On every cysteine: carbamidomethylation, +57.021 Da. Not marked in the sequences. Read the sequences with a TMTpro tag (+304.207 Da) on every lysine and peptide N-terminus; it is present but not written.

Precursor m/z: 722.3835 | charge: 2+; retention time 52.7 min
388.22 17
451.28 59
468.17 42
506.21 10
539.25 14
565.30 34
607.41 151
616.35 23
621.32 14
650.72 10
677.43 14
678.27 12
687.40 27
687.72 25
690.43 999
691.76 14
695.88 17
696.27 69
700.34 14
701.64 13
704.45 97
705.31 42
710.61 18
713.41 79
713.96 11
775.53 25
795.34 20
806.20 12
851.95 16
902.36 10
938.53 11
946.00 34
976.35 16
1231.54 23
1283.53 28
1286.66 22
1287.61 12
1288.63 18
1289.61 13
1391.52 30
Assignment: YAVNGEM[+15.9949]LAR (confidence 0.90)
Modifications: oxidation on M7
Molecular formula: C56[13C]7H103N15[15N]2O19S
Calculated mass: 1442.7512 Da
Backbone bonds with an ion: 2 of 9
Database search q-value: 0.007
Measured neutral mass: 1442.752 Da
Fragment matches:
388.22 17 n/a
451.28 59 n/a
468.17 42 b1
506.21 10 n/a
539.25 14 n/a
565.30 34 n/a
607.41 151 n/a
616.35 23 n/a
621.32 14 n/a
650.72 10 n/a
677.43 14 n/a
678.27 12 n/a
687.40 27 n/a
687.72 25 n/a
690.43 999 n/a
691.76 14 n/a
695.88 17 n/a
696.27 69 n/a
700.34 14 n/a
701.64 13 n/a
704.45 97 n/a
705.31 42 n/a
710.61 18 n/a
713.41 79 p-H2O++
713.96 11 n/a
775.53 25 n/a
795.34 20 n/a
806.20 12 n/a
851.95 16 n/a
902.36 10 n/a
938.53 11 b6
946.00 34 n/a
976.35 16 n/a
1231.54 23 n/a
1283.53 28 n/a
1286.66 22 n/a
1287.61 12 n/a
1288.63 18 n/a
1289.61 13 n/a
1391.52 30 n/a

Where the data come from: The sample material stems from Streptomyces formicae. The sample: material: whole-cell biomass; medium: SFM agar; time: 5 days growth. The peptides result from digestion with trypsin. Instrument: Orbitrap Eclipse, CID. Fragment masses are of low resolution, good to about 0.5 m/z.